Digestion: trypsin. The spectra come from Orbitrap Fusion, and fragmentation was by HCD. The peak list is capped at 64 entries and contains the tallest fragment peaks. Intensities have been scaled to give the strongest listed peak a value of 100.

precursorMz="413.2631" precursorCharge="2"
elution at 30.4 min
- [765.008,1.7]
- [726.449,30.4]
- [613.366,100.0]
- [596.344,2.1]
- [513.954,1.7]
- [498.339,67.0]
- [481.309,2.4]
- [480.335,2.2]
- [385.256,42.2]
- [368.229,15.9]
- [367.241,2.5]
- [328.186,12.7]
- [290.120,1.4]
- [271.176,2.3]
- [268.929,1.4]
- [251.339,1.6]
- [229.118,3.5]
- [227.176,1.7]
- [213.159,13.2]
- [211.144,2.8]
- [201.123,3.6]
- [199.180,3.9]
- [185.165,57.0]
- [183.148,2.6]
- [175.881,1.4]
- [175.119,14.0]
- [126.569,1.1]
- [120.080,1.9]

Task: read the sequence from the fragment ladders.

Precursor m/z = 413.2631, charge = 2+, neutral mass = 824.512 Da.

The y series goes from the C-terminus, and its starting value is water plus a proton (19.018):
y1 175.119: +156.101 = R
y3 385.256: +210.137 = possibly L/I + P (order not shown)
y4 498.339: +113.083 = L/I
y5 613.366: +115.027 = tentatively D
y6 726.449: +113.083 = L/I
From the last y ion to the whole peptide (MH+): 99.07 = V

b series, N-terminal end first, starting from the mass of a proton (1.007):
b2 213.159: +212.152 = possibly L/I + V (order not shown)
b3 328.186: +115.027 = tentatively D

What the steps support is VL{115.027}L{210.137}R; they leave the rest open. L = Leu or Ile.

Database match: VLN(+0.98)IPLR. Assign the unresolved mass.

The gap of 115.027 is N(+0.98), calculated 115.027.
The gap of 210.137 is PL, calculated 210.137.
Calculated mass 824.512 Da; observed 824.512 Da.

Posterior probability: 99%
Ions assigned:
ion	m/z
y1	175.119
int(IP-CO)	183.148
a2	185.165
int(LN(+0.98)-CO)	201.123
int(IP)	211.144
b2	213.159
int(LN(+0.98))	229.118
y2-NH3	271.176
b3	328.186
y3-NH3	368.229
y3	385.256
y4-NH3	481.309
y4	498.339
y5-NH3	596.344
y5	613.366
y6	726.449